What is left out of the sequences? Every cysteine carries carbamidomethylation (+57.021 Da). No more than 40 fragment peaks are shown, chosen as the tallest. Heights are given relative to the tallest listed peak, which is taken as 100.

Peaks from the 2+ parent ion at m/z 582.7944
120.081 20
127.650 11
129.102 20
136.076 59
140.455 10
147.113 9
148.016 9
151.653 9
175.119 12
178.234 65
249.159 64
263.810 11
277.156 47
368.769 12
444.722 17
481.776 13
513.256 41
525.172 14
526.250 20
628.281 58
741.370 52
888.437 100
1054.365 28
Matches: {"LYFIDHNSR": "firm, 99%"}
Formula: C53H77N15O15 | Precursor error: +1.6 ppm
Interpreted peaks:
120.081 20 imm. F
127.650 11 n/a
129.102 20 n/a
136.076 59 imm. Y
140.455 10 n/a
147.113 9 n/a
148.016 9 n/a
151.653 9 n/a
175.119 12 y1
178.234 65 n/a
249.159 64 a2
263.810 11 n/a
277.156 47 b2
368.769 12 n/a
444.722 17 y7++
481.776 13 n/a
513.256 41 y4
525.172 14 n/a
526.250 20 y8++
628.281 58 y5
741.370 52 y6
888.437 100 y7
1054.365 28 n/a

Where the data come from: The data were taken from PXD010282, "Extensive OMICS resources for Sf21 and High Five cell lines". Species listed for the study: Spodoptera frugiperda and Trichoplusia ni. Sample conditions: strain: High Five; material: cells; extract: tryptic peptides, high pH reversed-phase prefractionated; method: MaxQuant Andromeda peak list, HCD FTMS. Protease for the digest: trypsin. Fragment peaks have been charge-reduced to 1+ wherever their charge could be determined.